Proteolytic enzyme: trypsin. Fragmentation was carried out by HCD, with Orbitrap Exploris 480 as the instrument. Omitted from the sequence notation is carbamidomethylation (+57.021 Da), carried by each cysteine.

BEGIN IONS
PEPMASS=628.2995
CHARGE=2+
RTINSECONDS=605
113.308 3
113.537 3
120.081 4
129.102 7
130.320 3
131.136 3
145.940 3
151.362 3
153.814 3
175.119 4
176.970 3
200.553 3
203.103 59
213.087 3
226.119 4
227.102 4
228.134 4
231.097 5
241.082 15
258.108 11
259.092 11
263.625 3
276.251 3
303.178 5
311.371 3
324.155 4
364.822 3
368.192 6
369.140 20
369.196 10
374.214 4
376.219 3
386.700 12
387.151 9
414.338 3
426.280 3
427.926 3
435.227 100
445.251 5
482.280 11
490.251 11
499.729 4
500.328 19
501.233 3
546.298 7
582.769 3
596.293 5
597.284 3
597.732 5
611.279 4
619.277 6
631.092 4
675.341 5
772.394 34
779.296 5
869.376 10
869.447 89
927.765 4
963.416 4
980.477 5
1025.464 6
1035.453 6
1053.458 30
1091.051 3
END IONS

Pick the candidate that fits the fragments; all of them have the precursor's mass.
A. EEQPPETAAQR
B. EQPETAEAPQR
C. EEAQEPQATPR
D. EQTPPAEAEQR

A

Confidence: confident, 99%
Identified fragments: 175.12 -> y_1; 303.18 -> y_2; 374.21 -> y_3; 445.25 -> y_4; 546.30 -> y_5; 675.34 -> y_6; 772.39 -> y_7; 386.70 -> y_7++; 869.45 -> y_8; 435.23 -> y_8++; 259.09 -> b_2; 387.15 -> b_3; 980.48 -> y_9-NH3; 490.25 -> y_9-H2O++; 241.08 -> b_2-H2O; 369.14 -> b_3-H2O; 231.10 -> a_2; 226.12 -> int QP; 227.10 -> int PE; 258.11 -> int EQ; 324.16 -> int PPE